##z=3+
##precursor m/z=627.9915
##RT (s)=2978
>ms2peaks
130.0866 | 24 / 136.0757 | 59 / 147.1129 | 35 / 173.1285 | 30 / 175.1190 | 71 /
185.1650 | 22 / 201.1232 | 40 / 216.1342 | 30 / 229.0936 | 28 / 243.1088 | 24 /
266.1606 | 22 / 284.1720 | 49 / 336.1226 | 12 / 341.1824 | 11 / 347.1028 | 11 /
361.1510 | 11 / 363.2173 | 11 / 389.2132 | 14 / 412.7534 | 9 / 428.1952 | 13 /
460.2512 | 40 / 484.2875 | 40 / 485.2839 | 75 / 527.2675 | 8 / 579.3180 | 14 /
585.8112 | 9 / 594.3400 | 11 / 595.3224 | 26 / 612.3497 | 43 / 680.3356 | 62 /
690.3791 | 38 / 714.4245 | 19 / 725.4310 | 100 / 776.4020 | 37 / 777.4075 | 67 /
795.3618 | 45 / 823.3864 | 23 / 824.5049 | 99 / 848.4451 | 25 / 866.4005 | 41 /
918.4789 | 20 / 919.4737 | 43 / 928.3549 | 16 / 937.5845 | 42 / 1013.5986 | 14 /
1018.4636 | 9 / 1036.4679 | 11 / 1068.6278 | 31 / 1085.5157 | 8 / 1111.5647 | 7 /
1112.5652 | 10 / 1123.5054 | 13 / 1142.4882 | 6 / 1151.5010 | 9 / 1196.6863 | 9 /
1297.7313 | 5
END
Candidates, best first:
#1 GANNNNTQMIVLQSLHK (confident, 99%)
PTMs: none; Formula: C78H132N26O26S; Theoretical neutral mass: 1880.9527 Da; Intensity explained: 37%; Protein match: Eomesodermin homolog (Eomes, O54839); Position in protein: 381-397; Species: Mus musculus; Neutral mass: 1880.953 Da; Residues whose order the peaks leave open: G1-N3, S14-L15
Peak labels:
* 130.0866 = y1-NH3
* 147.1129 = y1
* 243.1088 = b3
* 266.1606 = y2-H2O
* 284.1720 = y2
* 363.2173 = y6++
* 412.7534 = y7++
* 484.2875 = y4
* 594.3400 = y5-H2O
* 595.3224 = y5-NH3
* 612.3497 = y5
* 725.4310 = y6
* 824.5049 = y7
* 928.3549 = b9-NH3
* 937.5845 = y8
* 1068.6278 = y9
* 1196.6863 = y10
* 1297.7313 = y11

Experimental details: The sample was sourced from Mus musculus. Conditions of this sample: material: nuclear extract; extract: GFP-trap immunoprecipitate. Enzyme used for proteolysis: trypsin. For these measurements the instrument was Q Exactive HF-X and fragmentation was done by HCD.